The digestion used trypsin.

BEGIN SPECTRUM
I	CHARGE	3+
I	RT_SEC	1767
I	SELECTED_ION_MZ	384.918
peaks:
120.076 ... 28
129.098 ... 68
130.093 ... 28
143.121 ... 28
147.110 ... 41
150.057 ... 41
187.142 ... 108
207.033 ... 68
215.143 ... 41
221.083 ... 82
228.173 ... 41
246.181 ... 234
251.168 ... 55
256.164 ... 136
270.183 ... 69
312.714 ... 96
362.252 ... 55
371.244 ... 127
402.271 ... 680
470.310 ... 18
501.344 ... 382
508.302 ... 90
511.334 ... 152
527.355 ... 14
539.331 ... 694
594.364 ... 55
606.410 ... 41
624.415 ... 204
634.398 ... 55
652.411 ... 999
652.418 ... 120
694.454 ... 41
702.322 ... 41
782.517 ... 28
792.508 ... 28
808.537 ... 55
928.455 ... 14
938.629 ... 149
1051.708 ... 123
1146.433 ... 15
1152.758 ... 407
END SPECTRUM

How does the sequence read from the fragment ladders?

A precursor at m/z 384.918 with charge 3+ means a neutral mass of 1151.732 Da.

y series read C-terminus first; origin at water plus a proton (19.018):
y1 147.110: +128.092 = K
y2 246.181: +99.071 = V
y(n) 402.271: +156.090 = possibly R, or G + V (order not shown)
y(n) 501.344: +99.073 = V
y(n) 782.517: +281.173 = a gap (residues unknown)
y(n) 938.629: +156.112 = R
y(n) 1051.708: +113.079 = L/I
From the last y ion to the whole peptide (MH+): 101.03 = T

Series: b; read from: N-terminus; start: a proton (1.007):
b2 215.143: +214.136 = possibly L/I + T (order not shown)
b3 371.244: +156.101 = R
b5 539.331: +168.087 = possibly A + P (order not shown)
b6 652.411: +113.080 = L/I

The steps fix TLR[gap 168.087]LV[gap 156.090]VK, where a mass stands for residues that they leave open. L is written for L/I.

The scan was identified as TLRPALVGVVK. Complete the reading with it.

The gap of 168.087 is PA, calculated 168.090.
The gap of 156.090 is GV, calculated 156.090.
Total: 1151.739 Da calculated, 1151.732 Da from the precursor.

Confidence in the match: 0.99
Fragment assignments:
y1: 147.110
a2: 187.142
b2: 215.143
y2-H2O: 228.173
y2: 246.181
y5++: 251.168
internal VGV: 256.164
internal LVG: 270.183
b3: 371.244
y4: 402.271
y5: 501.344
a5: 511.334
b5: 539.331
a6: 624.415
b6-H2O: 634.398
b6: 652.411
y8: 782.517
y9: 938.629
y10: 1051.708
prec: 1152.758